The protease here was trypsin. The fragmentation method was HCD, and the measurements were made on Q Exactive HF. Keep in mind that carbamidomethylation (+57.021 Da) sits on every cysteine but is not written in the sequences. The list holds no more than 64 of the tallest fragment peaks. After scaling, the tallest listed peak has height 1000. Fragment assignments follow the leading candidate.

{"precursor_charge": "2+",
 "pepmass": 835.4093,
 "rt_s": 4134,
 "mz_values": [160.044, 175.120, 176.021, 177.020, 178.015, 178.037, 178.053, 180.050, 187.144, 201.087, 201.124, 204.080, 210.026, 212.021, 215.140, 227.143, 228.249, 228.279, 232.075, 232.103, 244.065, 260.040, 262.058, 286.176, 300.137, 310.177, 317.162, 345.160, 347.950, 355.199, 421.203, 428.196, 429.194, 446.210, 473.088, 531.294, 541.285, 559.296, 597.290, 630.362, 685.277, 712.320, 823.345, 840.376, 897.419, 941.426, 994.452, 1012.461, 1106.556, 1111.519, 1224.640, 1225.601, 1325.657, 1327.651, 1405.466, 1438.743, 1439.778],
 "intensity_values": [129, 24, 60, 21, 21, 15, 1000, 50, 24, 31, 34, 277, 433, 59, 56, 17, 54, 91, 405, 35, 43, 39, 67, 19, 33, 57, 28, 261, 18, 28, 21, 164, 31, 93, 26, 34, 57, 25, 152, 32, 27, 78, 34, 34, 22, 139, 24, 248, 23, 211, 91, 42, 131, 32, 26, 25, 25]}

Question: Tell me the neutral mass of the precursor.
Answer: That works out to 1668.804 Da: (m/z − 1.00728) × 2.

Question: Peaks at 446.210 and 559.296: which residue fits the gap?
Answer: The interval measures 113.086 and matches leucine or isoleucine (L/I), residue mass 113.084.

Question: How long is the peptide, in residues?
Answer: 15 residues in total.

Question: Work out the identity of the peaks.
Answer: 310.177 [y2+] | 597.290 [y5+] | 712.320 [y6+] | 840.376 [y7+] | 941.426 [y8+] | 1012.461 [y9+] | 1111.519 [y10+] | 1325.657 [y12+] | 1438.743 [y13+] | 232.075 [b2+] | 345.160 [b3+] | 446.210 [b4+] | 559.296 [b5+] | 421.203 [y3-H2O+] | 823.345 [y7-NH3+] | 994.452 [y9-H2O+] | 428.196 [b4-H2O+] | 541.285 [b5-H2O+] | 204.080 [a2+] | 317.162 [a3+] | 531.294 [a5+] | 187.144 [int(IT-CO)] | 215.140 [int(IT)] | 286.176 [int(AIT)]

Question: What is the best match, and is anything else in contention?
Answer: CAITLVATQDGTEYK - confident, 99%

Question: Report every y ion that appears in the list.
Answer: y2, y5, y6, y7, y8, y9, y10, y12 and y13.